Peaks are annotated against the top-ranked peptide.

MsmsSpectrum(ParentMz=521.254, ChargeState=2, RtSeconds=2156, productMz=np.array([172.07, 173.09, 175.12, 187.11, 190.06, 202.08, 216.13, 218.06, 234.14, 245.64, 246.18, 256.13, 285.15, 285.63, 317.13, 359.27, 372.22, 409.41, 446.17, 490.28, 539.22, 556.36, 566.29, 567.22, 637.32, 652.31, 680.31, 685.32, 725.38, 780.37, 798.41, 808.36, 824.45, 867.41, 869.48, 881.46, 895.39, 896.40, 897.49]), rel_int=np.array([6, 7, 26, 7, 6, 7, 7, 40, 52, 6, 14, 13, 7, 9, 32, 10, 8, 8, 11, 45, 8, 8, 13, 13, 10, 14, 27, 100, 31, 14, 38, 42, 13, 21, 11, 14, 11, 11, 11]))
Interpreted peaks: [(234.14, "y2"), (808.36, "b7"), (218.06, "b2"), (317.13, "b3"), (725.38, "y6"), (680.31, "b6"), (652.31, "a6"), (881.46, "y8"), (780.37, "a7"), (824.45, "y7"), (567.22, "b5"), (896.40, "b8 isotope"), (895.39, "b8"), (539.22, "a5"), (216.13, "y2-H2O"), (190.06, "a2")]
Candidate: C(cam)GVEVIQSK, carrying a sodium ion in place of a proton (+21.982 Da) at an undetermined site (fairly high)

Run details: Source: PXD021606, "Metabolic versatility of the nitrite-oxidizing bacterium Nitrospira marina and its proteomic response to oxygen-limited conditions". In terms of species, the sample is from Nitrospira marina Nb-295. Sample details: strain: Nb-295; material: cells. Protein cleavage by trypsin. The mass spectrometer was Q Exactive.